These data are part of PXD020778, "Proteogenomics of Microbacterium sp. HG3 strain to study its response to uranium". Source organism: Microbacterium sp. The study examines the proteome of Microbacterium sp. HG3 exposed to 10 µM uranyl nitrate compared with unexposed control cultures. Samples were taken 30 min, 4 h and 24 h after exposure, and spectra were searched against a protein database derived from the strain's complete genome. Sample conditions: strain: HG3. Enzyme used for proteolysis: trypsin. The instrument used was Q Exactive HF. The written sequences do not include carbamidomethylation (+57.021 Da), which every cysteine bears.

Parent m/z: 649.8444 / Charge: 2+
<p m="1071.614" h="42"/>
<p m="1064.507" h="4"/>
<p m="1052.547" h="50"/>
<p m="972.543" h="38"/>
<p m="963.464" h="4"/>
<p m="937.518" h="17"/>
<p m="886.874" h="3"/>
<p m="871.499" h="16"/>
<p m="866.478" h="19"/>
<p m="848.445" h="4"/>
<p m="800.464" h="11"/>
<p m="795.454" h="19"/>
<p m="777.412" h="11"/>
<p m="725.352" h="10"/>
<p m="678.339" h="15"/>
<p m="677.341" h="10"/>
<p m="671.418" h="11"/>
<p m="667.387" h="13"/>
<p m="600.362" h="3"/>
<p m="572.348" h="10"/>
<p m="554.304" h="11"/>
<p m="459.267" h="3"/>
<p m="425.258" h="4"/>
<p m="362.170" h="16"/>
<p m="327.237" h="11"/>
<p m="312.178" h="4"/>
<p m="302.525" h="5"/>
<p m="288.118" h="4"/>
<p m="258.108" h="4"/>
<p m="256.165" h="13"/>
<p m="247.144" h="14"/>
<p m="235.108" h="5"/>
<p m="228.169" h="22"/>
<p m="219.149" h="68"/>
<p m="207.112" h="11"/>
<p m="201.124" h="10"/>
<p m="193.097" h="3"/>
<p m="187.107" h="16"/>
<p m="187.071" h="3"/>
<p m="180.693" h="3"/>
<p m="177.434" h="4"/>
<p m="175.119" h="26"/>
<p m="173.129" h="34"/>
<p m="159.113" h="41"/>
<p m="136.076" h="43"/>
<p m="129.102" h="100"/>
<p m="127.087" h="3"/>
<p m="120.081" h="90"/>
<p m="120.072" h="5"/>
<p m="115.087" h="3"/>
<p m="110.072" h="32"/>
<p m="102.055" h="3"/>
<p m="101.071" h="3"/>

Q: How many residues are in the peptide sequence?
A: Number of residues: 11.

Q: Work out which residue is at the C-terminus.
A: Arginine (R).

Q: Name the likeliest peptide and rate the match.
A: FVDAAQIELHR
Confidence in the match: 99%

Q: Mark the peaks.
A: 120.081: immonium F; 219.149: a2; 1052.547: y9; 110.072: immonium H; 175.119: y1; 866.478: y7; 795.454: y6; 937.518: y8; 362.170: b3; 247.144: b2; 667.387: y5; 554.304: y4; 312.178: y2; 258.108: int(DAA); 425.258: y3; 101.071: immonium Q; 102.055: immonium E; 187.071: int(DA)

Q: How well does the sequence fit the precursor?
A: Theory gives m/z 649.8462; the error is then -2.8 ppm.

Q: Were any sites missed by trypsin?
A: No missed cleavages.

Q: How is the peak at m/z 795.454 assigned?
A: That's y6 at m/z 795.454, in other words the last 6 residues (QIELHR), charge 1+.